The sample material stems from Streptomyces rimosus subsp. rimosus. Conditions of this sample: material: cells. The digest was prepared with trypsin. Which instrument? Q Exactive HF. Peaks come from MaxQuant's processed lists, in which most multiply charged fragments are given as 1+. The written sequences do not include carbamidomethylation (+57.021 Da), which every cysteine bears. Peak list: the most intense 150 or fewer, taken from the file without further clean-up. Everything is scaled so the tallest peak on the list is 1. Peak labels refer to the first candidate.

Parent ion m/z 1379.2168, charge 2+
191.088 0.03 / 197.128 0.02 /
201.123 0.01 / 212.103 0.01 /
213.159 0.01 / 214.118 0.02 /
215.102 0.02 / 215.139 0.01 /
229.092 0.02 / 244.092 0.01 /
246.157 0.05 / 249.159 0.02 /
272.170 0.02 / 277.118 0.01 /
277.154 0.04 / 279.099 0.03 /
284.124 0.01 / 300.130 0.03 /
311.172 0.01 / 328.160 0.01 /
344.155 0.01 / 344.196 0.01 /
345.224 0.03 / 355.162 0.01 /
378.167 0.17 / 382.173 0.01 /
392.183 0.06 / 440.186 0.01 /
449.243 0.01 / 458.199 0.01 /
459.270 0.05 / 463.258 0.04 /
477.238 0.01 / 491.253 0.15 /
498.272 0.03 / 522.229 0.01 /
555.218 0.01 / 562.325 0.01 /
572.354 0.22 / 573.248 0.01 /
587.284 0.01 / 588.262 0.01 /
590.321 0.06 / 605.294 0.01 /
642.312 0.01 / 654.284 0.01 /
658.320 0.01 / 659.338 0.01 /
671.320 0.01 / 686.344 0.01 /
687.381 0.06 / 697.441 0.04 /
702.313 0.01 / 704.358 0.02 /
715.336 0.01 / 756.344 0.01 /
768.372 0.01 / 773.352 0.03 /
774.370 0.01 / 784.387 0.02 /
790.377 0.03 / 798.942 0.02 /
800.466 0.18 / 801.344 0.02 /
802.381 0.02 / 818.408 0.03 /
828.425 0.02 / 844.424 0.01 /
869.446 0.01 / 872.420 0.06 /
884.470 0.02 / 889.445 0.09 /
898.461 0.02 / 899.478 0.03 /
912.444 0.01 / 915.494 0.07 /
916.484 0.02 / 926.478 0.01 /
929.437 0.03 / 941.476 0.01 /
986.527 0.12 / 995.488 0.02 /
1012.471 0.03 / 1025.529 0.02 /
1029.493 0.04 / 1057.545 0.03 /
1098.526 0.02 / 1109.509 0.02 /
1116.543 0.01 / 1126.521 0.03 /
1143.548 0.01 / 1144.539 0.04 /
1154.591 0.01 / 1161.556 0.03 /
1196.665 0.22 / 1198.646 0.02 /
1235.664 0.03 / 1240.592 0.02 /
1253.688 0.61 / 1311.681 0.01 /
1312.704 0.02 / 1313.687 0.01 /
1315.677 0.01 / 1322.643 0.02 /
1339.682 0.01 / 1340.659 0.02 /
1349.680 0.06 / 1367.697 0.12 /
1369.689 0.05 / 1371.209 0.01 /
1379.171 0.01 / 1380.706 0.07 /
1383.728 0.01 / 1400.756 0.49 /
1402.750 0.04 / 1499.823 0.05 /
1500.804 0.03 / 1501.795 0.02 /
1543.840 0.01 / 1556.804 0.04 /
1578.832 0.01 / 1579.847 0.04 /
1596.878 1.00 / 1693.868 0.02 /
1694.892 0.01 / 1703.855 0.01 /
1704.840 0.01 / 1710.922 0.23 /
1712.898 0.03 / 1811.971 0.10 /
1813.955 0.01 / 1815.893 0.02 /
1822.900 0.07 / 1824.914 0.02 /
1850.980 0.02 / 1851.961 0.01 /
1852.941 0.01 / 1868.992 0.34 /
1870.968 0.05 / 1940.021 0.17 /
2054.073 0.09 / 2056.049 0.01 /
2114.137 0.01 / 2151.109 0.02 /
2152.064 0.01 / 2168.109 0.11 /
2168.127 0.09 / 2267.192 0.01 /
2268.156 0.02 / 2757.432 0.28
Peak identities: y2 = 246.16; y3 = 345.22; y4 = 459.27; y5 = 572.35; y6 = 687.38; y7 = 800.47; y8 = 915.49; y9 = 986.53; y11 = 1196.67; y12 = 1253.69; y13 = 1400.76; y14 = 1499.82; y15 = 1596.88; y15++ = 798.94; y16 = 1710.92; y17 = 1811.97; y18 = 1868.99; y19 = 1940.02; y20 = 2054.07; y21 = 2168.11; y22 = 2267.19; b2 = 215.10; b3 = 378.17; b4 = 491.25; b5 = 590.32; b6 = 704.36; b7 = 818.41; b8 = 889.45; b11 = 1161.56; y8-NH3 = 898.46; y13-NH3 = 1383.73; y15-NH3 = 1579.85; y18-H2O = 1850.98; y18-NH3 = 1851.96; y18-NH3++ = 926.48; y21-NH3 = 2151.11; b8-NH3 = 872.42; b9-NH3 = 929.44; b10-H2O = 1029.49; b11-H2O = 1143.55; b11-NH3 = 1144.54; b12-H2O = 1240.59; b13-H2O = 1339.68; b13-NH3 = 1340.66; b18-H2O = 1824.91; a4 = 463.26; a5 = 562.33; precursor = 2757.43; int PV = 197.13; int NP = 212.10; int LV = 213.16; int VN = 214.12; int NN = 229.09; int YL-CO = 249.16; int YL = 277.15; int DY = 279.10; int NNA = 300.13; int NPV = 311.17; int VNN = 328.16; int NAGT = 344.16; int PVF = 344.20; int DYL = 392.18; int PVFGP = 498.27
What it could be:
#1 VDYLVNNAGTNPVFGPIADLDLNVAR (0.99)
Modified residues: none
Molecular formula: C123H193N33O39
Calculated mass: 2756.4133 Da
Precursor error: +2.1 ppm
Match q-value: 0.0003
Protein match: 3-oxoacyl-[acyl-carrier-protein] reductase FabG (fabG14, A0ABY3ZB96)
Protein positions: 89-114
Species: Streptomyces rimosus
Neutral mass: 2756.419 Da